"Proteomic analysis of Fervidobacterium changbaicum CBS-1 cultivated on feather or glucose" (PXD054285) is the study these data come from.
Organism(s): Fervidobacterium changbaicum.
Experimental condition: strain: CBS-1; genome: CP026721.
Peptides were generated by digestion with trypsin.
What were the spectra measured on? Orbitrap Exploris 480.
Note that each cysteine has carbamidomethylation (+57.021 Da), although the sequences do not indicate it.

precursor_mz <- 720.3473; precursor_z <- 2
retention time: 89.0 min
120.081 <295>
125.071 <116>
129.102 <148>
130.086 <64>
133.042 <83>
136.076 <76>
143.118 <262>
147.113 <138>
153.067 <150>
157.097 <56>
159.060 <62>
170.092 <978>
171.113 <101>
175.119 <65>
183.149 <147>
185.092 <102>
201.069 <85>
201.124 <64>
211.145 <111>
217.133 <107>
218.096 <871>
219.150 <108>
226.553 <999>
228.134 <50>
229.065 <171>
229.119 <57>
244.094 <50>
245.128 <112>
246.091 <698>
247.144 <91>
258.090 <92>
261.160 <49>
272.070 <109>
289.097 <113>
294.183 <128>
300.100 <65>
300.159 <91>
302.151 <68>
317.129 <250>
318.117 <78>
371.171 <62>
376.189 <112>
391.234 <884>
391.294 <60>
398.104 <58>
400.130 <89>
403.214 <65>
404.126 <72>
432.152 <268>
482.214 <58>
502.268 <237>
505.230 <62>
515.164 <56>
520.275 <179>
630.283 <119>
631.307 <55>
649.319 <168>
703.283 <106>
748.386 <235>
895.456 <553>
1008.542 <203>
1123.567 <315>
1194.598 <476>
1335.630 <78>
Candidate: NMADIFVEEPFK, probability 0.99
Monoisotopic mass: 1438.6803 Da
Precursor mass error: -0.1 ppm
Bond coverage: 10 of 11
Protein: Uncharacterized protein (CBS1_04960, A0ABX5QRW9)
Residues: 253-264
Organism: Fervidobacterium changbaicum
Explained peaks: immonium F = 120.08, y_1-18 = 129.10, y_1-17 = 130.09, y_1 = 147.11, int(DI-28) = 201.12, int(PF-28) = 217.13, a_2 = 218.10, int(FV-28) = 219.15, b_2-17 = 229.07, int(DI) = 229.12, int(PF) = 245.13, b_2 = 246.09, int(FV) = 247.14, int(IF) = 261.16, y_2 = 294.18, b_3-17 = 300.10, b_3 = 317.13, int(DIF) = 376.19, y_3 = 391.23, b_4 = 432.15, y_4-18 = 502.27, int(FVEE) = 505.23, y_4 = 520.28, y_5-18 = 631.31, y_5 = 649.32, y_6 = 748.39, y_7 = 895.46, y_8 = 1008.54, y_9 = 1123.57, y_10 = 1194.60